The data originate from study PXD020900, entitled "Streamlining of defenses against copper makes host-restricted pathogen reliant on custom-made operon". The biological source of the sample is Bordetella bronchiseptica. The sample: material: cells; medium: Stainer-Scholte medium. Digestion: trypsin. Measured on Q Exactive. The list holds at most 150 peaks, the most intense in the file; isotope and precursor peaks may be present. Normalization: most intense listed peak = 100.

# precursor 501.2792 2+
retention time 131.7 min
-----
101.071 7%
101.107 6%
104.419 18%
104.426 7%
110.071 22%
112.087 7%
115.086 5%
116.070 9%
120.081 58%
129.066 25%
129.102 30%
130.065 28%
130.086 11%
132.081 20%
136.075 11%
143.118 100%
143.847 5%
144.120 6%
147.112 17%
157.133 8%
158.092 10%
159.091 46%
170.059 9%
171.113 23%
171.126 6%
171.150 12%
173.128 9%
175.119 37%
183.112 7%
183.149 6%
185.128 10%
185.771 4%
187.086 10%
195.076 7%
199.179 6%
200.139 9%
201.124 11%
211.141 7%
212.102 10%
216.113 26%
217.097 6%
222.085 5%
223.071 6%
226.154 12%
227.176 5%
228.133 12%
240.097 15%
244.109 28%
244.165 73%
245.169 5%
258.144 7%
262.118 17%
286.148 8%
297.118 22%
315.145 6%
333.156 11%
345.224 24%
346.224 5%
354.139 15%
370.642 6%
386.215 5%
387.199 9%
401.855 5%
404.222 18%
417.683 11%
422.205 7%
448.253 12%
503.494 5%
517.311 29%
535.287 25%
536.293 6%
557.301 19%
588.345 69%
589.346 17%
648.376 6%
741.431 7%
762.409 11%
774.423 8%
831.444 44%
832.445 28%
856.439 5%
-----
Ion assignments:
- y1, 175.119
- y3, 404.222
- y4, 517.311
- y5, 588.345
- y6, 774.423
- y7, 831.444
- b2, 171.113
- b3, 228.133
- y1-NH3, 158.092
- y2-NH3, 286.148
- y3-H2O, 386.215
- y3-NH3, 387.199
- a2, 143.118
- a3, 200.139
- internal GWA, 315.145
- imm Q, 101.071
- imm R-NH3, 112.087
- imm W, 159.091
- a2 isotope, 144.120
- y5 isotope, 589.346
- y7 isotope, 832.445
Likeliest peptide: GIGWALTQR
Est. probability: 0.99
Modified residues: none | Theoretical neutral mass: 1000.5454 Da | Precursor error: -1.6 ppm | Backbone bonds with an ion: 6 of 8 | Protein match: NAD(P)H-binding protein, PF13460 family (L490_3109, A0ABR4R8P0) | Protein positions: 14-22